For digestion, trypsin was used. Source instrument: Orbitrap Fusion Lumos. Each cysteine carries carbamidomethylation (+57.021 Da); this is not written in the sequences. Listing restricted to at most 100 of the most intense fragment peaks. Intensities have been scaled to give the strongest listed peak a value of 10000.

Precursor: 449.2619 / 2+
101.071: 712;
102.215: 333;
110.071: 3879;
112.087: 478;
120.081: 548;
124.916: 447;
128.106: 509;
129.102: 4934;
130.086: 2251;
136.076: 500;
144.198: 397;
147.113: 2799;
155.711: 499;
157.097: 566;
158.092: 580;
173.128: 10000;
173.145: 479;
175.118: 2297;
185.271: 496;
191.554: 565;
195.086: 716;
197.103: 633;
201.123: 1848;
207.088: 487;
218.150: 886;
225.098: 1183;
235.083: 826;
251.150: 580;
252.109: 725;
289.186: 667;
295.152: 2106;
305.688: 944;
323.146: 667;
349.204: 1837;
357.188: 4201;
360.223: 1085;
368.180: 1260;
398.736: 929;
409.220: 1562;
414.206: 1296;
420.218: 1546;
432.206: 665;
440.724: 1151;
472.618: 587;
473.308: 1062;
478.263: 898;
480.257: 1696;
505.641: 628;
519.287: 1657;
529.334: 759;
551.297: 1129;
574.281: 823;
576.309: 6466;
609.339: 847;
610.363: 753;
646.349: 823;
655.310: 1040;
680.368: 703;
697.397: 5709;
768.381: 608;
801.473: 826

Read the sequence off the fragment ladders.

The precursor ion at m/z 449.2619 carries charge 2+, so its neutral mass is 896.509 Da.

The y ions, taken from the C-terminus, build up from water plus a proton (19.018):
y1 147.113: +128.095 = K
y2 218.150: +71.037 = A
y3 289.186: +71.036 = A
y4 360.223: +71.037 = A
y5 473.308: +113.085 = L/I
y6 610.363: +137.055 = H
y7 697.397: +87.034 = S
From the final y ion to the whole peptide (MH+): 200.12 = possibly L/I + S, or T + V (order not shown)

Beginning at a proton (1.007), read the b ions from the N-terminus:
b2 201.123: +200.116 = possibly L/I + S, or T + V (order not shown)
b 609.339: +408.216 = a gap of unknown composition
b 680.368: +71.029 = A
What remains between the final b ion and the whole peptide (MH+, less water)? 199.14 = possibly A + K (order not shown)

What the steps support is {200.116}SHLAAAK; they leave the rest open. Each L may be isoleucine.

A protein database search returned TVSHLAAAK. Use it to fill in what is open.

200.116 = TV (calculated 200.116)
The peptide's calculated mass is 896.508 Da.

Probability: 0.99
Marked peaks:
imm. H	110.07
y1-H2O	129.10
y1-NH3	130.09
y1	147.11
a2	173.13
internal SH-CO	197.10
b2	201.12
internal SH-H2O	207.09
y2	218.15
internal SH	225.10
internal HL	251.15
y3	289.19
y6++	305.69
y7++	349.20
y4	360.22
y8++	398.74
internal SHLA	409.22
y5	473.31
b6	609.34
y6	610.36
b7	680.37
y7	697.40